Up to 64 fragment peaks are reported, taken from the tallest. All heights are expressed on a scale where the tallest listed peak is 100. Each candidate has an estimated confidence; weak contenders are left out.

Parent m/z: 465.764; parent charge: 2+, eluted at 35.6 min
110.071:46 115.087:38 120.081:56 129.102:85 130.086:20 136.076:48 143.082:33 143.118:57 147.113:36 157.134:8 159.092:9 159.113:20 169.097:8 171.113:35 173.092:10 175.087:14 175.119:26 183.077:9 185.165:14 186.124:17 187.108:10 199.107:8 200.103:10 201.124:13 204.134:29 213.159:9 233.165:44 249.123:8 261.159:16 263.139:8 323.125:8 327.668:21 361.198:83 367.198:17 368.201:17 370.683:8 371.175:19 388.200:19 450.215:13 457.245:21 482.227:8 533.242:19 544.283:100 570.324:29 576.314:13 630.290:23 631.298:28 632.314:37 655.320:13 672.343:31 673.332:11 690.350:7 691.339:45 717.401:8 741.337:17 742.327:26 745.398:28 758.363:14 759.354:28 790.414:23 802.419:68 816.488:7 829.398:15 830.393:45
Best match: KGIVGDWR (99%)
Modifications: none; Formula: C42H67N13O11; Calculated monoisotopic mass: 929.5083 Da; Residues whose order the peaks leave open: G5-D6
Explained peaks:
110.071 46 none
115.087 38 none
120.081 56 none
129.102 85 none
130.086 20 none
136.076 48 none
143.082 33 none
143.118 57 none
147.113 36 none
157.134 8 none
159.092 9 Imm-W
159.113 20 none
169.097 8 b2-NH3
171.113 35 none
173.092 10 none
175.087 14 none
175.119 26 y1
183.077 9 none
185.165 14 none
186.124 17 b2
187.108 10 none
199.107 8 none
200.103 10 none
201.124 13 none
204.134 29 none
213.159 9 none
233.165 44 none
249.123 8 none
261.159 16 none
263.139 8 none
323.125 8 none
327.668 21 none
361.198 83 y2
367.198 17 none
368.201 17 none
370.683 8 none
371.175 19 none
388.200 19 none
450.215 13 none
457.245 21 prec-NH3^2
482.227 8 none
533.242 19 y4
544.283 100 none
570.324 29 b6
576.314 13 none
630.290 23 none
631.298 28 none
632.314 37 y5
655.320 13 none
672.343 31 none
673.332 11 none
690.350 7 none
691.339 45 none
717.401 8 none
741.337 17 none
742.327 26 none
745.398 28 y6
758.363 14 none
759.354 28 none
790.414 23 none
802.419 68 y7
816.488 7 none
829.398 15 none
830.393 45 none

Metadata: Species: Rattus norvegicus. Sample conditions: strain: BXH6 recombinant inbred; material: liver; genotype: Tuft1 nonsense mutant. Digested with trypsin. Acquisition details: instrument Orbitrap Exploris 480, fragmentation HCD.